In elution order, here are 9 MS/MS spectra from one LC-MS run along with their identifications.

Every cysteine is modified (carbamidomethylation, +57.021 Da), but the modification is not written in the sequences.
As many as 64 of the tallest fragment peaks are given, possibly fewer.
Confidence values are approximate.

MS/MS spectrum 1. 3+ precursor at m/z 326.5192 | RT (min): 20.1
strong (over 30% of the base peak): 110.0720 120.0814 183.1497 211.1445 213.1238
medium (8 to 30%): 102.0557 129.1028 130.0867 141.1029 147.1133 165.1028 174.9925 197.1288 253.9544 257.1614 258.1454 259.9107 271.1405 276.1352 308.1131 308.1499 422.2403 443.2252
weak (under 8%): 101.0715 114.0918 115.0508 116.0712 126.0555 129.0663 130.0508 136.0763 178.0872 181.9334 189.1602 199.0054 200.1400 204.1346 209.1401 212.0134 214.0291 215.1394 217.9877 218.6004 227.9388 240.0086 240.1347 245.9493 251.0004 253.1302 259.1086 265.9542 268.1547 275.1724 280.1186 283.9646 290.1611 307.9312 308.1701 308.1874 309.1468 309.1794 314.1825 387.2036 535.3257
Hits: {"AK[GG]EIFQK": "high"}
PTMs: a diglycine remnant of ubiquitin on K2
Theoretical neutral mass: 976.5342 Da
Observed mass: 976.536 Da
Stretches of unproven order: A1-K2
Interpreted peaks: 120.0814 = F immonium, 129.1028 = y1-H2O, 422.2403 = y3, 147.1133 = y1, 258.1454 = y2-NH3, 130.0867 = y1-NH3, 102.0557 = E immonium, 443.2252 = b3, 257.1614 = y2-H2O, 275.1724 = y2, 314.1825 = b2, 535.3257 = y4, 101.0715 = Q immonium

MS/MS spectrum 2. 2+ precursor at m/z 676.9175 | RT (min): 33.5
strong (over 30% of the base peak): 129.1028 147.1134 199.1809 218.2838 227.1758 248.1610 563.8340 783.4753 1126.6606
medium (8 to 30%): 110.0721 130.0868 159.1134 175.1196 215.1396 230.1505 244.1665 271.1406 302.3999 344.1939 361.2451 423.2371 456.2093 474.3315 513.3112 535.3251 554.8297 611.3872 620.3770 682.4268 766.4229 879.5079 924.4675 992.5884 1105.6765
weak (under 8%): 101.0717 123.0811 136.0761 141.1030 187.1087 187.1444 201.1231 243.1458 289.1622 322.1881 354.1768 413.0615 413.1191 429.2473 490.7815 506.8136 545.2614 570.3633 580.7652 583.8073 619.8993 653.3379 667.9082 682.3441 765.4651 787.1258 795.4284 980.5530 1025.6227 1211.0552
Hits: {"IITK[GG]TAHLITK": "high"}
PTMs: a diglycine remnant of ubiquitin on K4
Theoretical neutral mass: 1351.8187 Da
Observed mass: 1351.820 Da
Stretches of unproven order: none
Interpreted peaks: 199.1809 = a2, 248.1610 = y2, 563.8340 = y9++, 227.1758 = b2, 1126.6606 = y9, 129.1028 = y1-H2O, 783.4753 = y7, 147.1134 = y1, 879.5079 = b7, 230.1505 = y2-H2O, 361.2451 = y3, 474.3315 = y4, 130.0868 = y1-NH3, 513.3112 = y8++, 344.1939 = int TK[GG], 682.4268 = y6, 611.3872 = y5, 110.0721 = H immonium, 992.5884 = b8, 620.3770 = y10++, 1105.6765 = b9, 423.2371 = int TAHL, 554.8297 = y9-H2O++, 215.1396 = int IT, 1025.6227 = y8, 322.1881 = int AHL, 187.1444 = int IT-CO, 765.4651 = y7-H2O, 570.3633 = b4, 667.9082 = prec-H2O++

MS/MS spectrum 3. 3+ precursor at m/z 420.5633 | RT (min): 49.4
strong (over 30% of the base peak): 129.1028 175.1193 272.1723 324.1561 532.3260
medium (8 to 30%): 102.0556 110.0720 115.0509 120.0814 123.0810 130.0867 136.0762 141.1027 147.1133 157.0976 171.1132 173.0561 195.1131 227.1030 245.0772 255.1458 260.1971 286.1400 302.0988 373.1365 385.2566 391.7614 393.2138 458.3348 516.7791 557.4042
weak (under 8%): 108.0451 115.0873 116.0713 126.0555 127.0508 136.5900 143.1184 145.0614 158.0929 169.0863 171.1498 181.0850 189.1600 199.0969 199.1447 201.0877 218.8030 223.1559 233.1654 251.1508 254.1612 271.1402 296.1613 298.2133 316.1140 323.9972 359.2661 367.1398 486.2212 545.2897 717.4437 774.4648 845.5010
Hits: {"LGDEAK[GG]FIPR": "high"}
PTMs: a diglycine remnant of ubiquitin on K6
Theoretical neutral mass: 1258.6670 Da
Observed mass: 1258.668 Da
Stretches of unproven order: L1-G2
Interpreted peaks: 272.1723 = y2, 532.3260 = y4, 175.1193 = y1, 385.2566 = y3, 120.0814 = F immonium, 255.1458 = y2-NH3, 173.0561 = int GD, 302.0988 = int GDE, 171.1132 = b2, 286.1400 = b3, 245.0772 = int DE, 373.1365 = int GDEA, 102.0556 = E immonium, 143.1184 = a2, 845.5010 = y6, 774.4648 = y5, 158.0929 = y1-NH3, 201.0877 = int EA, 145.0614 = int GD-CO, 316.1140 = int DEA, 545.2897 = y8++, 136.5900 = y2++, 486.2212 = b5, 254.1612 = y2-H2O

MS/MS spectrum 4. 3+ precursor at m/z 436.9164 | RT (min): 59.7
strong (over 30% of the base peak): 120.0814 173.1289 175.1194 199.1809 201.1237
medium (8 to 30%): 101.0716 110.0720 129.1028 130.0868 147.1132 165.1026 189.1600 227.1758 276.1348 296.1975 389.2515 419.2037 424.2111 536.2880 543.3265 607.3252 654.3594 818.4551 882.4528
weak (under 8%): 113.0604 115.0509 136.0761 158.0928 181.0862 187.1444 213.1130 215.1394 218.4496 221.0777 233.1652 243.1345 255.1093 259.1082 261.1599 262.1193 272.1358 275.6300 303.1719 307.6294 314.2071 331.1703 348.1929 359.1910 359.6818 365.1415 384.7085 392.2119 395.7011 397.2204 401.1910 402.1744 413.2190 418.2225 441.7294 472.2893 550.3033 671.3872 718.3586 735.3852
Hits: {"LISLFQAM[Oxidation]K[GG]K": "high"}
PTMs: oxidation on M8 and a diglycine remnant of ubiquitin on K9
Theoretical neutral mass: 1307.7271 Da
Observed mass: 1307.727 Da
Stretches of unproven order: none
Interpreted peaks: 199.1809 = a2, 120.0814 = F immonium, 173.1289 = int IS-CO, 201.1237 = int IS, 607.3252 = y4, 227.1758 = b2, 276.1348 = int FQ, 389.2515 = y2, 129.1028 = y1-H2O, 543.3265 = y4-CH4SO, 296.1975 = b3-H2O, 130.0868 = y1-NH3, 882.4528 = y6, 147.1132 = y1, 536.2880 = y3, 818.4551 = y6-CH4SO, 101.0716 = Q immonium, 718.3586 = y5-NH3, 233.1652 = int LF-CO, 314.2071 = b3, 441.7294 = y6++, 735.3852 = y5, 472.2893 = y3-CH4SO, 348.1929 = int SLF, 261.1599 = int LF, 359.6818 = y5-NH3++, 671.3872 = y5-CH4SO

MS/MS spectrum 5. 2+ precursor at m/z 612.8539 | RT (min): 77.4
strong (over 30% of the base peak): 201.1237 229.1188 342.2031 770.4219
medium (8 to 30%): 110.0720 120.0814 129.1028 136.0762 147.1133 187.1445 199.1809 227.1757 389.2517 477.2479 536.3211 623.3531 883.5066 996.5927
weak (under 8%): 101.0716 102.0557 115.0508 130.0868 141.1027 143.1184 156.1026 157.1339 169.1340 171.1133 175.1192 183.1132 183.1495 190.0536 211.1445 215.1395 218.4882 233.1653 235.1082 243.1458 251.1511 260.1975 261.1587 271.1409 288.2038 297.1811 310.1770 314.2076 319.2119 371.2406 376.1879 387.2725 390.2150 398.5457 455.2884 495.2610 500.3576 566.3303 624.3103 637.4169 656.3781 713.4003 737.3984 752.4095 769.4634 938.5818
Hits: {"DIILFSFK[GG]K": "high"}
PTMs: a diglycine remnant of ubiquitin on K8
Theoretical neutral mass: 1223.6914 Da
Observed mass: 1223.693 Da
Stretches of unproven order: D1-I2
Interpreted peaks: 201.1237 = a2, 229.1188 = b2, 342.2031 = b3, 770.4219 = y5, 883.5066 = y6, 389.2517 = y2, 623.3531 = y4, 199.1809 = int II-CO, 120.0814 = F immonium, 477.2479 = int SFK[GG], 536.3211 = y3, 227.1757 = int II, 996.5927 = y7, 129.1028 = y1-H2O, 147.1133 = y1, 233.1653 = int LF-CO, 130.0868 = y1-NH3, 390.2150 = int FK[GG], 261.1587 = int LF, 371.2406 = y2-H2O, 455.2884 = b4, 752.4095 = y5-H2O, 235.1082 = int FS, 314.2076 = a3, 495.2610 = int LFSF

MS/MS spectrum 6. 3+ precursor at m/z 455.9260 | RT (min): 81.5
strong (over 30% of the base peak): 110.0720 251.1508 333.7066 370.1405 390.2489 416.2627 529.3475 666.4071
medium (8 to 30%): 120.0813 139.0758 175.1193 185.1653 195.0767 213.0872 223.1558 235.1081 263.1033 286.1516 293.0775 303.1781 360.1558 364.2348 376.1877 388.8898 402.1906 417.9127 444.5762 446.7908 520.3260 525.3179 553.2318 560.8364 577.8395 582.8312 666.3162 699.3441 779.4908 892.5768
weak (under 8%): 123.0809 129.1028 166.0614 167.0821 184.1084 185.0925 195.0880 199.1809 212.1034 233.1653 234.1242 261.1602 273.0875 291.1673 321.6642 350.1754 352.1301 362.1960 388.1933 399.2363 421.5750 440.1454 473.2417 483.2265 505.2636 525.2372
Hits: {"NPDFLLHIIQR": "high"}
PTMs: none
Theoretical neutral mass: 1364.7565 Da
Observed mass: 1364.756 Da
Stretches of unproven order: none
Interpreted peaks: 110.0720 = H immonium, 529.3475 = y4, 416.2627 = y3, 333.7066 = y5++, 390.2489 = y6++, 666.4071 = y5, 251.1508 = int LH, 175.1193 = y1, 303.1781 = y2, 263.1033 = int DF, 779.4908 = y6, 120.0813 = F immonium, 213.0872 = int PD, 223.1558 = int LH-CO, 446.7908 = y7++, 520.3260 = y8++, 577.8395 = y9++, 417.9127 = y10+++, 195.0767 = b2-NH3, 235.1081 = int DF-CO, 360.1558 = int PDF, 364.2348 = int LLH, 286.1516 = y2-NH3, 376.1877 = int DFL, 892.5768 = y7, 185.0925 = int PD-CO, 473.2417 = int PDFL, 233.1653 = int FL-CO, 184.1084 = a2, 261.1602 = int FL, 212.1034 = b2, 399.2363 = y3-NH3

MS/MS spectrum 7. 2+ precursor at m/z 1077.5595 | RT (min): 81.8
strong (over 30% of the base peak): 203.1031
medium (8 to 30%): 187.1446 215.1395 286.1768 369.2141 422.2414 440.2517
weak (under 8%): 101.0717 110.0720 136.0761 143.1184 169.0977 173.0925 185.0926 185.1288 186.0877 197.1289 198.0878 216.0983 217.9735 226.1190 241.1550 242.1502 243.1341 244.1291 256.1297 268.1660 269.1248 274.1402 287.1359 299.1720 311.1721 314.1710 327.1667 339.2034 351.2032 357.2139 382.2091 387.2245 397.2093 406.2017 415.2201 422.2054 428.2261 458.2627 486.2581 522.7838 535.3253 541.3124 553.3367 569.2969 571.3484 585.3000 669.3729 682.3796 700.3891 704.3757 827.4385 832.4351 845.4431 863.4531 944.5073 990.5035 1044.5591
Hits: {"TIATALEYVYK[GG]GQLQSAPS": "high"}
PTMs: a diglycine remnant of ubiquitin on K11
Theoretical neutral mass: 2153.1004 Da
Observed mass: 2153.104 Da
Stretches of unproven order: T1-I2, V9-S16, P18-S19
Interpreted peaks: 203.1031 = y2, 187.1446 = a2, 215.1395 = b2, 440.2517 = b5-H2O, 369.2141 = b4-H2O, 286.1768 = b3, 553.3367 = b6-H2O, 274.1402 = y3, 682.3796 = b7-H2O, 268.1660 = b3-H2O, 458.2627 = b5, 186.0877 = int GQ, 242.1502 = int QL, 845.4431 = b8-H2O, 101.0717 = Q immonium, 226.1190 = int ATA-H2O, 173.0925 = int AT, 357.2139 = int IATA, 387.2245 = b4, 287.1359 = int QSA, 243.1341 = int LE, 299.1720 = int GQL, 169.0977 = int AP, 269.1248 = int QSA-H2O, 216.0983 = int QS, 944.5073 = b9-H2O, 185.1288 = int IA, 136.0761 = Y immonium, 700.3891 = b7, 256.1297 = y3-H2O, 415.2201 = int TALE, 314.1710 = int ALE, 863.4531 = b8, 185.0926 = y2-H2O, 541.3124 = int K[GG]GQL, 571.3484 = b6, 428.2261 = int K[GG]GQ, 244.1291 = int ATA, 198.0878 = int QS-H2O, 197.1289 = b2-H2O

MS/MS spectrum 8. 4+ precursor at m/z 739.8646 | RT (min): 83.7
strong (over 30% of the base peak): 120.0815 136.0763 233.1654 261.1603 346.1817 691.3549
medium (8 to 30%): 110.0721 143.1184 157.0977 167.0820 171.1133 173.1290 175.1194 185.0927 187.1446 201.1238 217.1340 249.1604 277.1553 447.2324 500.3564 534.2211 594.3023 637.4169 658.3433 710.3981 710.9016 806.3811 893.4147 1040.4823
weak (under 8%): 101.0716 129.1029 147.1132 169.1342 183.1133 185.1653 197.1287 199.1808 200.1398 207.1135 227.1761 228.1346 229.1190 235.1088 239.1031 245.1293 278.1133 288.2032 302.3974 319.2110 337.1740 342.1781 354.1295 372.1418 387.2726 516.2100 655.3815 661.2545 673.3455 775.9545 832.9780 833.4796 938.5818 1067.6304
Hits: {"FIIDNTK[GG]GQM[Oxidation]LGLGNPSFSDPFTGGGR": "fairly high"}
PTMs: a diglycine remnant of ubiquitin on K7 and oxidation on M10
Theoretical neutral mass: 2955.4185 Da
Observed mass: 2955.429 Da
Stretches of unproven order: F1-I2, I3-S17
Interpreted peaks: 120.0815 = F immonium, 691.3549 = y7, 233.1654 = a2, 346.1817 = y4, 261.1603 = b2, 447.2324 = y5, 893.4147 = y9, 175.1194 = y1, 594.3023 = y6, 185.0927 = int PS, 1040.4823 = y10, 217.1340 = int PF-CO, 143.1184 = int LG-CO, 157.0977 = int PS-CO, 171.1133 = int LG, 806.3811 = y8, 167.0820 = int PS-H2O, 201.1238 = int ID-CO, 534.2211 = int PSFSD, 199.1808 = int II-CO, 337.1740 = y7-H2O++, 245.1293 = int PF, 229.1190 = int ID, 228.1346 = int GLG, 235.1088 = int SF, 101.0716 = Q immonium, 207.1135 = int SF-CO, 673.3455 = y7-H2O, 227.1761 = int II, 342.1781 = int GLGN

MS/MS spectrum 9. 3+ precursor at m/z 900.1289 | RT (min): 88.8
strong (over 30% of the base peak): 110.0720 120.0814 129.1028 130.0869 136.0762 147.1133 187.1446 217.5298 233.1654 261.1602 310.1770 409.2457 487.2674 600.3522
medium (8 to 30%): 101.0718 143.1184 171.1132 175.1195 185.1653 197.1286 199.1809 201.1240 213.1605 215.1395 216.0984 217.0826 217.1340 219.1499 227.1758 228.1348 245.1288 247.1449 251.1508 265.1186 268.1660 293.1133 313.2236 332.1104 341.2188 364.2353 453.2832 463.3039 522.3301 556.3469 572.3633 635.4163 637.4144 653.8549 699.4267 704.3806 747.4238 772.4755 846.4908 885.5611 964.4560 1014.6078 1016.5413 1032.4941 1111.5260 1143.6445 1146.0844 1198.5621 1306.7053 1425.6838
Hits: {"FPK[GG]IFVNTDDTYEELHLIVYK": "high"}
PTMs: a diglycine remnant of ubiquitin on K3
Theoretical neutral mass: 2697.3690 Da
Observed mass: 2697.365 Da
Stretches of unproven order: F1-P2, N7-D10
Interpreted peaks: 136.0762 = Y immonium, 120.0814 = F immonium, 487.2674 = b3, 310.1770 = y2, 147.1133 = y1, 129.1028 = y1-H2O, 110.0720 = H immonium, 600.3522 = b4, 130.0869 = y1-NH3, 409.2457 = y3, 772.4755 = y6, 522.3301 = y4, 199.1809 = int LI-CO, 846.4908 = b6, 216.0984 = int NT, 1143.6445 = y9, 635.4163 = y5, 251.1508 = int LH, 227.1758 = int LI, 247.1449 = int FV, 217.1340 = a2, 1014.6078 = y8, 364.2353 = int LHL, 885.5611 = y7, 747.4238 = b5, 219.1499 = int FV-CO, 453.2832 = int PK[GG]I, 213.1605 = int IV, 332.1104 = int TDD, 185.1653 = int IV-CO, 217.0826 = int TD, 1032.4941 = b16++, 245.1288 = b2, 293.1133 = int YE, 1306.7053 = y10, 653.8549 = y10++, 265.1186 = int TY, 704.3806 = y11++, 463.3039 = int HLIV
Likely also present: LFIGGLSFETTEESLR (2+, m/z 899.97): 175.1195 = y1, 261.1602 = b2, 964.4560 = y8, 1111.5260 = y9, 1198.5621 = y10, 1425.6838 = y13

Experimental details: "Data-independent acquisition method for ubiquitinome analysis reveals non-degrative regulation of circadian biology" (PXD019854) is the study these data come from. The sample was prepared from Homo sapiens. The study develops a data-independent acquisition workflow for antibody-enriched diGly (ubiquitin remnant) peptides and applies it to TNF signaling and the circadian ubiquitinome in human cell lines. Recorded for this sample: strain: U2OS; material: cells; treatment: MG132 (proteasome inhibitor); dose: 10 µM; time: 4 h; medium: DMEM with 10% fetal bovine serum; extract: diGly (K-ε-GG) antibody enrichment; fraction: pool P2. The peptides result from digestion with trypsin. The peptide ions were fragmented by HCD; the mass spectrometer was Q Exactive.